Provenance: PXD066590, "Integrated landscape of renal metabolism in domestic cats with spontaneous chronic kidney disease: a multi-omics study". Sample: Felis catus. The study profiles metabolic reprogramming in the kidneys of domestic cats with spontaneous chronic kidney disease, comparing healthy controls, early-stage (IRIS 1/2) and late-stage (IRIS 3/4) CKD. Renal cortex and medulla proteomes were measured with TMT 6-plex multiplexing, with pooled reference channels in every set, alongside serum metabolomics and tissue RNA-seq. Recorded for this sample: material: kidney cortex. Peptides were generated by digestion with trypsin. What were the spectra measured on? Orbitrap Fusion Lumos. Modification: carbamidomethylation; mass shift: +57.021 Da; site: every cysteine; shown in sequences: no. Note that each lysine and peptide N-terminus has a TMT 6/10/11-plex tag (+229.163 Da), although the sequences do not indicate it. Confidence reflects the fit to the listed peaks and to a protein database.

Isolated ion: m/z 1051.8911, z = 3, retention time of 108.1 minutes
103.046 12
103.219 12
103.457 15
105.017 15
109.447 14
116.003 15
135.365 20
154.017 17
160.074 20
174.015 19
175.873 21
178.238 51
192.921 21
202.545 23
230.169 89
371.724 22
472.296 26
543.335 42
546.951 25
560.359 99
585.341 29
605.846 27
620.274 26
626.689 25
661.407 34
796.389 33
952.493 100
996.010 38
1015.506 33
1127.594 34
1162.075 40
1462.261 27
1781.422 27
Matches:
- LEAIEDDSVKETDSSSASAVTPSK | 90%
Error: -1.0 ppm
Share of listed intensity explained: 51%
Bond coverage: 9 of 23
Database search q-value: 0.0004
Protein's organism: Felis catus
Observed mass: 3152.651 Da
Peak assignments: 230.169 [intact tag], 472.296 [b2], 543.335 [b3], 560.359 [y3], 661.407 [y4], 952.493 [b13++], 996.010 [b14++], 1015.506 [b7], 1127.594 [y18++], 1162.075 [b18++]